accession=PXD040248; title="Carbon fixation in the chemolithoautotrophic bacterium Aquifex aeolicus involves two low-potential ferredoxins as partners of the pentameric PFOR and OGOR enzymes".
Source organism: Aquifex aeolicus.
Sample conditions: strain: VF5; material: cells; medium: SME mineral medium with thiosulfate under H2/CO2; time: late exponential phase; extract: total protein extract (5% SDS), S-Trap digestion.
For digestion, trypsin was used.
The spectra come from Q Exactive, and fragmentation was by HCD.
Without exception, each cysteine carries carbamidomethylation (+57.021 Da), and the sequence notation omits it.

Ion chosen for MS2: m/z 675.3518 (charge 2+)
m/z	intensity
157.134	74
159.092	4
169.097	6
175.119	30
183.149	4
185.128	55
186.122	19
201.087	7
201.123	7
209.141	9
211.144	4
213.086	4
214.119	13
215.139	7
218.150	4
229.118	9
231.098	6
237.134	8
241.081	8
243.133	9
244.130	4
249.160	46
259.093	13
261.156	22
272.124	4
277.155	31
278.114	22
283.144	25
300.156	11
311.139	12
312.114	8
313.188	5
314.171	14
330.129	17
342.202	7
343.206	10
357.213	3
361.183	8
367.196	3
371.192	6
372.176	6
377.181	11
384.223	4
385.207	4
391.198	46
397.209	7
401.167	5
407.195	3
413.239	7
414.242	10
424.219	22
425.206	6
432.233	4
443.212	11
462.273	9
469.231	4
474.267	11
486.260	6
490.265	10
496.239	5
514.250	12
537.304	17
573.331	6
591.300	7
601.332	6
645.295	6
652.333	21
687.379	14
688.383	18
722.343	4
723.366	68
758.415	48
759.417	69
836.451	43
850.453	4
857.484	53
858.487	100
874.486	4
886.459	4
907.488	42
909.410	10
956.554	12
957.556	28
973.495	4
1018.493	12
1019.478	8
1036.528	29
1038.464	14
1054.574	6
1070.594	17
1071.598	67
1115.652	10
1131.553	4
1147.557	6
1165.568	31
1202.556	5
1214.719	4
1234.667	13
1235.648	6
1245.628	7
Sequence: ALEEAIADLYNK [confident]
Monoisotopic mass: 1348.6874 Da; Error: +1.2 ppm; Intensity explained: 34%; Bond coverage: 9 of 11; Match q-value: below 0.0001; From protein: Putative prefoldin subunit alpha (aq_759, O66961); Protein positions: 120-131; Measured neutral mass: 1348.689 Da
Explained peaks: 261.156 [y2], 424.219 [y3], 537.304 [y4], 652.333 [y5], 723.366 [y6], 836.451 [y7], 907.488 [y8], 1036.528 [y9], 1165.568 [y10], 185.128 [b2], 314.171 [b3], 443.212 [b4], 514.250 [b5], 244.130 [y2-NH3], 407.195 [y3-NH3], 1147.557 [y10-H2O], 425.206 [b4-H2O], 496.239 [b5-H2O], 157.134 [a2], 300.156 [internal-IAD], 330.129 [internal-EEA], 371.192 [internal-AIAD], 372.176 [internal-LEE], 385.207 [internal-EAIA], 413.239 [internal-IADL]
Further peaks fit a co-eluting peptide: IYNVVANVIADR (2+, m/z 673.88): 175.119 [y1], 277.155 [b2], 361.183 [y3], 391.198 [b3], 474.267 [y4], 490.265 [b4], 573.331 [y5], 687.379 [y6], 758.415 [y7], 857.484 [y8], 956.554 [y9], 1070.594 [y10]